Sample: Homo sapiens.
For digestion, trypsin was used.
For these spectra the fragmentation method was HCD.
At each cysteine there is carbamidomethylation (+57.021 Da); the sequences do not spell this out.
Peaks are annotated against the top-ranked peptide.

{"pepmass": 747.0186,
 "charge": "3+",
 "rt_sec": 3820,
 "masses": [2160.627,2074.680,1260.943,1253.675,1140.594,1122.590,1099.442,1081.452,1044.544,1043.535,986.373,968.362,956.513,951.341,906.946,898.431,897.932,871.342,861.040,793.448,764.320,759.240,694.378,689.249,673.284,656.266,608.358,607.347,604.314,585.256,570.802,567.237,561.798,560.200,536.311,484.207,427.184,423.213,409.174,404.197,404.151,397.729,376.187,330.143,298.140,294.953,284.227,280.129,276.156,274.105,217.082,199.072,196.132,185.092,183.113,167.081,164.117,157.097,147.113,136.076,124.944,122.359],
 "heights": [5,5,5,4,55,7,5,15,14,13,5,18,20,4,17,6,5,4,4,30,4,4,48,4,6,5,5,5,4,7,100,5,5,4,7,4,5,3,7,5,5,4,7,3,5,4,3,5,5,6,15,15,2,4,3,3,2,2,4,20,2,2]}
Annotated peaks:
147.113	y1 +K
276.156	y2 +E
536.311	y4 +FI
607.347	y5 +A
694.378	y6 +S
793.448	y7 +V
956.513	y8 +Y
1043.535	y9 +S
1140.594	y10 +P
570.802	y10++
1253.675	y11 +L
906.946	y17++
298.140	b3 +(-17.03)-QVS
427.184	b4 +E
484.207	b5 +G
585.256	b6 +T
871.342	b9 +DNG
986.373	b10 +D
1099.442	b11 +L
1122.590	y10-H2O
561.798	y10-H2O++
897.932	y17-H2O++
898.431	y17-NH3++
280.129	b3-H2O
409.174	b4-H2O
567.237	b6-H2O
968.362	b10-H2O
1081.452	b11-H2O
183.113	a2
157.097	internal PS-CO
167.081	internal PS-H2O
185.092	internal PS
199.072	internal SE-H2O
217.082	internal SE
274.105	internal SEG
136.076	Y immonium
1044.544	y9 13C
Likeliest peptide: (-17.03)-QVSEGTDNGDLPSYVSAFIEK
Probability correct: 0.99
Could also be: none
PTMs: cyclisation to pyroglutamate on the N-terminus | Elemental formula: C98H147N23O37 | Calculated mass: 2238.0328 Da | Precursor mass error: +0.5 ppm | Bond coverage: 15 of 20 | Species: Homo sapiens | Order not shown by the fragments: Q1-S3, D7-G9, F18-I19